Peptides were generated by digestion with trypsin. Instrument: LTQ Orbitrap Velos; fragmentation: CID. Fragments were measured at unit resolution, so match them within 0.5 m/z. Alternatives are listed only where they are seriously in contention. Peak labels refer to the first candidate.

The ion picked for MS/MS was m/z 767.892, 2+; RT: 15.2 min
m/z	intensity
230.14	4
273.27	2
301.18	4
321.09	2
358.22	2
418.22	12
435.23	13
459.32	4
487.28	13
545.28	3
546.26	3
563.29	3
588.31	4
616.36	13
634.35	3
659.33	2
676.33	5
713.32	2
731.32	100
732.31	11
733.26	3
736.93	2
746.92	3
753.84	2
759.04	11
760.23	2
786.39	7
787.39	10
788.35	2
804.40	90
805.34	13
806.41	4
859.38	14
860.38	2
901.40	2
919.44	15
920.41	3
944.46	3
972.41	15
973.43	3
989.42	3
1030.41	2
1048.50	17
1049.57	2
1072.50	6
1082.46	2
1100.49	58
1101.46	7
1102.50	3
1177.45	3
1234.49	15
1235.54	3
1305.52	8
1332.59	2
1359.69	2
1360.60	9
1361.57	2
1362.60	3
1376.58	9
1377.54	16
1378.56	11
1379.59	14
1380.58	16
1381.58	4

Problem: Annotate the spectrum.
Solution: 273.27 [a1]; 301.18 [b1]; 321.09 [y2-17]; 358.22 [b2]; 418.22 [y3-17]; 435.23 [y3]; 459.32 [a3]; 487.28 [b3]; 545.28 [y4-18]; 546.26 [y4-17]; 563.29 [y4]; 588.31 [a4]; 616.36 [b4]; 659.33 [y5-17]; 676.33 [y5]; 713.32 [b5-18]; 731.32 [b5]; 732.31 [b5 13C]; 759.04 [p-18(2+)]; 786.39 [y6-18]; 787.39 [y6-17]; 788.35 [y6-17 13C]; 804.40 [y6]; 805.34 [y6 13C]; 859.38 [b6]; 860.38 [b6 13C]; 901.40 [y7-18]; 919.44 [y7]; 920.41 [y7 13C]; 944.46 [a7]; 972.41 [b7]; 973.43 [b7 13C]; 1030.41 [y8-18]; 1048.50 [y8]; 1049.57 [y8 13C]; 1072.50 [a8]; 1082.46 [b8-18]; 1100.49 [b8]; 1101.46 [b8 13C]; 1177.45 [y9]; 1234.49 [y10]; 1235.54 [y10 13C]; 1332.59 [a10]; 1360.60 [b10]; 1361.57 [b10 13C]

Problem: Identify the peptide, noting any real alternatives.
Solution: (tmt)-AGEEDQLQPYR (99%)

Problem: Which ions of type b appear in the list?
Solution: b1, b2, b3, b4, b5, b6, b7, b8 and b10.

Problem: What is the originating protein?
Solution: Patatin-like phospholipase domain-containing protein 2 (Pnpla2, Q8BJ56), residues 284 to 294.